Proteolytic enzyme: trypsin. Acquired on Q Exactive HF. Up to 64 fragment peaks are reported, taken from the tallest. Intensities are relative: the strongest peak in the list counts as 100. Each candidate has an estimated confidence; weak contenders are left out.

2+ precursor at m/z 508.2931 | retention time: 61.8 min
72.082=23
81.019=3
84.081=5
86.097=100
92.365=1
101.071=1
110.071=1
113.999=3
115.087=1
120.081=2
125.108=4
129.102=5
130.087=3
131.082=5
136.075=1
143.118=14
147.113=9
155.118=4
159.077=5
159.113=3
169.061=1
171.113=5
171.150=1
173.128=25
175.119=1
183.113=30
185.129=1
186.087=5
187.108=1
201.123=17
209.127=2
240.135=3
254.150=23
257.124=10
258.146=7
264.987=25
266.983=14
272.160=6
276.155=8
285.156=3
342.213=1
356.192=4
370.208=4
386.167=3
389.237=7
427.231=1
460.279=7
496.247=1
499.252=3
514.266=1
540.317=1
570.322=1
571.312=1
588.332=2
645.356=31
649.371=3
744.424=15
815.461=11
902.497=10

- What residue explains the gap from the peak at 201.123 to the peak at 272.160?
  The distance between the peaks is 71.037, which fits the residue mass of alanine (A), 71.037.

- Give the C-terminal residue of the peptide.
  Lysine, i.e. K.

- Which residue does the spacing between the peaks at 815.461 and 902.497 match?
  The distance between the peaks is 87.036, which fits the residue mass of serine (S), 87.032.

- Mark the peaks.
  147.113 -> y1+ +K, 276.155 -> y2+ +E, 389.237 -> y3+ +L, 460.279 -> y4+ +A, 588.332 -> y5+ +Q, 645.356 -> y6+ +G, 744.424 -> y7+ +V, 815.461 -> y8+ +A, 902.497 -> y9+ +S, 201.123 -> b2+ +LS, 272.160 -> b3+ +A, 129.102 -> y1-H2O+, 130.087 -> y1-NH3+, 258.146 -> y2-H2O+, 570.322 -> y5-H2O+, 571.312 -> y5-NH3+, 183.113 -> b2-H2O+, 254.150 -> b3-H2O+, 173.128 -> a2+, 131.082 -> int(SA-CO), 143.118 -> int(AV-CO), 159.077 -> int(SA), 171.113 -> int(AV), 185.129 -> int(AL), 186.087 -> int(GQ), 257.124 -> int(GQA), 285.156 -> int(VGQ), 356.192 -> int(AVGQ), 370.208 -> int(GQAL), 72.082 -> imm V, 84.081 -> imm K-NH3, 86.097 -> imm L/I, 101.071 -> imm Q

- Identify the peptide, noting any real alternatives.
  LSAVGQALEK [confident, 99%]

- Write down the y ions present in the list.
  y1, y2, y3, y4, y5, y6, y7, y8 and y9.

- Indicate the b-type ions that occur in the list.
  b2 and b3.